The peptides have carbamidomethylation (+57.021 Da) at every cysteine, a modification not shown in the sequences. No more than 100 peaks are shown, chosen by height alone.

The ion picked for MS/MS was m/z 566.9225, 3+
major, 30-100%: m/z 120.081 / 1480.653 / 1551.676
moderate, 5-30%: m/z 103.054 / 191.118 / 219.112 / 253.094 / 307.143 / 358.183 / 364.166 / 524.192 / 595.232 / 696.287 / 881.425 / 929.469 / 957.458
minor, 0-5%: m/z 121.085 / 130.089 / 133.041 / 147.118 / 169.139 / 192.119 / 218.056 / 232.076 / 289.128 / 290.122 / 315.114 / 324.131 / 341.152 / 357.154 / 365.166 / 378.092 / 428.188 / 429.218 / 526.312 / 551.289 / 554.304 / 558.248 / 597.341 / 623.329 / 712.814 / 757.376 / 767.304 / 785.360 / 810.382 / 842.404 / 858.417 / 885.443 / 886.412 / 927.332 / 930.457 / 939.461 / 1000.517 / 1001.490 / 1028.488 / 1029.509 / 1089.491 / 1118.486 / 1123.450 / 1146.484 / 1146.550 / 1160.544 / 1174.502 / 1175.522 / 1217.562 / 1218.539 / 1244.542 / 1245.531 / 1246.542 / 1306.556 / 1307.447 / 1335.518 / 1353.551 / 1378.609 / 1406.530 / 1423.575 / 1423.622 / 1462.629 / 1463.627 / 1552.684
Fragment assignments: y2 +CK = 307.143, y3 +G = 364.166, y4 +C = 524.192, y5 +A = 595.232, y6 +T = 696.287, y7 +A = 767.304, y8 +C = 927.332, y10 +PV = 1123.450, y13 +GSR = 1423.622, y14 +G = 1480.653, y15 +A = 1551.676, b2 +FA = 219.112, y1-17 = 130.089, y2-17 = 290.122, y14-18 = 1462.629, a2 = 191.118, int CA = 232.076, int GGSR = 358.183, int CGC = 378.092, Imm-F = 120.081, Imm-C(cam) = 133.041, Imm-F 13C = 121.085, a2 13C = 192.119, y3 13C = 365.166, y14-18 13C = 1463.627, y15 13C = 1552.684
Rank 1: FAGGSRPVCATACGCK - 0.99
Mods: only the fixed ones | Molecular formula: C68H111N23O22S3 | Monoisotopic mass: 1697.7436 Da | Share of listed intensity explained: 75% | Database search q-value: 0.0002 | Neutral mass: 1697.746 Da | Order not fixed by the main ion series: G4-R6, P7-V8, C15-K16

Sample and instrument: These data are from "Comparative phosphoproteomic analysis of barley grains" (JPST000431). Sample conditions: organism: Hordeum vulgare; material: seed embryo; extract: phosphopeptide enrichment (HAMMOC). Proteolysis was carried out with trypsin. The instrument was TripleTOF 5600.